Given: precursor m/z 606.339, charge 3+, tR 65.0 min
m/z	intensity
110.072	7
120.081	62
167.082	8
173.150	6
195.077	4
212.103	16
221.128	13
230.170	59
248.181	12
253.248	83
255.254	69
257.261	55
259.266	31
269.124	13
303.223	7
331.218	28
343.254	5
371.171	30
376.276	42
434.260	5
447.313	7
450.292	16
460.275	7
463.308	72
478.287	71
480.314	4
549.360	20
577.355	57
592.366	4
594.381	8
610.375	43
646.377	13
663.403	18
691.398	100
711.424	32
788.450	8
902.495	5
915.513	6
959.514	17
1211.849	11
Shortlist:
1. [+229.1629]-TFVNPNGFTFSK[+229.1629] (confident)
Mods: a TMT 6/10/11-plex tag on the N-terminus and a TMT 6/10/11-plex tag on K12
Calculated monoisotopic mass: 1815.9925 Da
Bond coverage: 11 of 11
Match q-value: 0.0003
Protein: Proteasome subunit beta (KIW84_035184, A0A9D5B5E5)
Organism: Pisum sativum
Neutral mass: 1815.995 Da
Residues the ladder does not order: none
Annotation:
* 120.08 = imm F
* 212.10 = internal-NP
* 230.17 = intact tag
* 269.12 = internal-PNG
* 303.22 = a1
* 331.22 = b1
* 376.28 = y1
* 450.29 = a2
* 460.28 = b2-H2O
* 463.31 = y2
* 478.29 = b2
* 549.36 = a3
* 577.36 = b3
* 592.37 = y3-H2O
* 610.38 = y3
* 663.40 = a4
* 691.40 = b4
* 711.42 = y4
* 788.45 = b5
* 902.50 = b6
* 915.51 = y6
* 959.51 = b7

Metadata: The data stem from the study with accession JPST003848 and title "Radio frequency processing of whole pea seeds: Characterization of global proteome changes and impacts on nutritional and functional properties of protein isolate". Derived from Lathyrus oleraceus subsp. oleraceus. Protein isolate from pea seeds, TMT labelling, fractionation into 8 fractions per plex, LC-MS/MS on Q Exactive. Experimental condition: material: seed protein isolate. Protease: trypsin. Source instrument: Q Exactive.